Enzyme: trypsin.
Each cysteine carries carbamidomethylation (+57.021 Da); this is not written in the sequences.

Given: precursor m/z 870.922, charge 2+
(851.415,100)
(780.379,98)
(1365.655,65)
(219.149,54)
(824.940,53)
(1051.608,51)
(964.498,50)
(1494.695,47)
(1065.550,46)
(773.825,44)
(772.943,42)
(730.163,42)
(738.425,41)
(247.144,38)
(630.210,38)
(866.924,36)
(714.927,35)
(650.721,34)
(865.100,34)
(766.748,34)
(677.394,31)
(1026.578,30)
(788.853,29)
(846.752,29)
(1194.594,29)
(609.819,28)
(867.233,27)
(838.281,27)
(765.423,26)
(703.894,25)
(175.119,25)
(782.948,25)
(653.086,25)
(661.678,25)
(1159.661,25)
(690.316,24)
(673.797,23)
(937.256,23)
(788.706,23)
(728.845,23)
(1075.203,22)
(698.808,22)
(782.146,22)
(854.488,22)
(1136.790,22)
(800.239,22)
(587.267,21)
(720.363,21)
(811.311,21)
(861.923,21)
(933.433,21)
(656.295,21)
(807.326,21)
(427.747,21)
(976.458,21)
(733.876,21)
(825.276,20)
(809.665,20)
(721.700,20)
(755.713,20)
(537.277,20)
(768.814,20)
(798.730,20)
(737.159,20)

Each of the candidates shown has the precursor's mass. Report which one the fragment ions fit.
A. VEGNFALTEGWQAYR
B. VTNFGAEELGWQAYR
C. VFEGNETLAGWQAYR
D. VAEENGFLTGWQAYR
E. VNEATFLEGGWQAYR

It is C, VFEGNETLAGWQAYR. The b and y ions that match come to 4 for A, 3 for B, 10 for C, 3 for D and 3 for E.

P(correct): 99%
Matched peaks: 175.119 (y1); 219.149 (a2); 247.144 (b2); 537.277 (y4); 780.379 (y6); 851.415 (y7); 861.923 (prec-H2O^2); 964.498 (y8); 1065.550 (y9); 1194.594 (y10); 1365.655 (y12); 1494.695 (y13)